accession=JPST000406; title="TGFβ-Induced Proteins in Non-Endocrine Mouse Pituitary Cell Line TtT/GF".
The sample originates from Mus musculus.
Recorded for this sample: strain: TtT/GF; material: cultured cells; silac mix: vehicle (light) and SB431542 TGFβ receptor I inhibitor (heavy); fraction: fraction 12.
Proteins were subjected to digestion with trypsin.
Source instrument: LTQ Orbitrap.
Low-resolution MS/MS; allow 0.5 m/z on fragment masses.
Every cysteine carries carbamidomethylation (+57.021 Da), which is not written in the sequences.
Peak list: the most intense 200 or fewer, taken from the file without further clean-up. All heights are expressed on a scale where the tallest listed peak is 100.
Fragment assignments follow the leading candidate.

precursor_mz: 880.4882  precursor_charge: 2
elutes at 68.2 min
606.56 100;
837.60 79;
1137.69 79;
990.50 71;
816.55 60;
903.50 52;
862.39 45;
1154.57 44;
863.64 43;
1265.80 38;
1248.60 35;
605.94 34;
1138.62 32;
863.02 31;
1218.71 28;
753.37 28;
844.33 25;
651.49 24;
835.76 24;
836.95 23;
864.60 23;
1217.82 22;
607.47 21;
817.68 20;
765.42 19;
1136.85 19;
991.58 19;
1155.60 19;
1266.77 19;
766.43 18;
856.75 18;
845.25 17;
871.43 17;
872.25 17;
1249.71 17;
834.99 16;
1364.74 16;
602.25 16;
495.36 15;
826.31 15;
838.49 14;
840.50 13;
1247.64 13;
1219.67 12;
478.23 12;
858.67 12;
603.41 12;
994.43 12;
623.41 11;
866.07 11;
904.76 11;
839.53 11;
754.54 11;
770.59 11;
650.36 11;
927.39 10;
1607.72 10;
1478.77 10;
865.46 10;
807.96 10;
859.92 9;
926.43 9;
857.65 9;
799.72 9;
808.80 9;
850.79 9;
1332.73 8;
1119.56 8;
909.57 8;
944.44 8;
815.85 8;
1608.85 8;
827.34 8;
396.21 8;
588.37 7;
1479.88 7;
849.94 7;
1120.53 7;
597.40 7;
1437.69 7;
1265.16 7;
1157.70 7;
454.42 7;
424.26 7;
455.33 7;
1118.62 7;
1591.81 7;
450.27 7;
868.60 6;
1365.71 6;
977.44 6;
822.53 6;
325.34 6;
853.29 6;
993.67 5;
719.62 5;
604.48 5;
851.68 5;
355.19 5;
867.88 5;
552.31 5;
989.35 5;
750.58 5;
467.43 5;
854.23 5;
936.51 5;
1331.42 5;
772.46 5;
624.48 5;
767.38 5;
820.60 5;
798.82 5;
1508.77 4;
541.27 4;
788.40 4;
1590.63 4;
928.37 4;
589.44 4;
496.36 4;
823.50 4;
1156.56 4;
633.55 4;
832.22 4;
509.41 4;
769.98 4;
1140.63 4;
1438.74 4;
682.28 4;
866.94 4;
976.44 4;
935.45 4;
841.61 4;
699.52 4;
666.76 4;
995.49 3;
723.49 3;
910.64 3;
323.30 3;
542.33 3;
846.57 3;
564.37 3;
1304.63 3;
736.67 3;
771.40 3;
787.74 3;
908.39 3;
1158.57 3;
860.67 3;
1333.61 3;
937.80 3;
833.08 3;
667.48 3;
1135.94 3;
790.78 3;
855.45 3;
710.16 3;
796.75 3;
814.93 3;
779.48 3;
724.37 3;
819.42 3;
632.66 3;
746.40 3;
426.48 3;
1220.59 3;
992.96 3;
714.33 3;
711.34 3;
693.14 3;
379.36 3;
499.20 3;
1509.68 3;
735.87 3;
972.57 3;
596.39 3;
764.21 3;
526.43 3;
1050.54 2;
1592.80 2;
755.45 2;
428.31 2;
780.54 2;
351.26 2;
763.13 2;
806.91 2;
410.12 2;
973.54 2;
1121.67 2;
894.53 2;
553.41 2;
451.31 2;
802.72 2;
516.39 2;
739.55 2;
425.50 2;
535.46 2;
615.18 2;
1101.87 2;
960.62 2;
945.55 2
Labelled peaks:
323.30	y3
509.41	y5
606.56	y6
816.55	y8
903.50	y9
990.50	y10
1137.69	y11
1265.80	y12
1364.74	y13
1478.77	y14
1591.81	y15
396.21	b4
495.36	b5
623.41	b6
770.59	b7
944.44	b9
1154.57	b11
1437.69	b14
1508.77	b15
1607.72	b16
972.57	y10-H2O
1119.56	y11-H2O
1247.64	y12-H2O
478.23	b5-NH3
753.37	b7-NH3
840.50	b8-NH3
926.43	b9-H2O
927.39	b9-NH3
871.43	p-H2O^2
496.36	b5 iso1
607.47	y6 iso1
624.48	b6 iso1
754.54	b7-NH3 iso1
771.40	b7 iso1
817.68	y8 iso1
841.61	b8-NH3 iso1
928.37	b9-NH3 iso1
945.55	b9 iso1
991.58	y10 iso1
1138.62	y11 iso1
1155.60	b11 iso1
1266.77	y12 iso1
1365.71	y13 iso1
1438.74	b14 iso1
1479.88	y14 iso1
1509.68	b15 iso1
1592.80	y15 iso1
1608.85	b16 iso1
Proposed peptide: APLNVQFSSPLPGEAVK(+6.02)
Reliability: confident
Modifications: a heavy SILAC label on K17; Formula: C74[13C]6H128N20O24; Theoretical neutral mass: 1758.9612 Da; Intensity explained: 41%; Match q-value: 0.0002; Residues the ladder does not order: A1-P2, P10-L11, G13-E14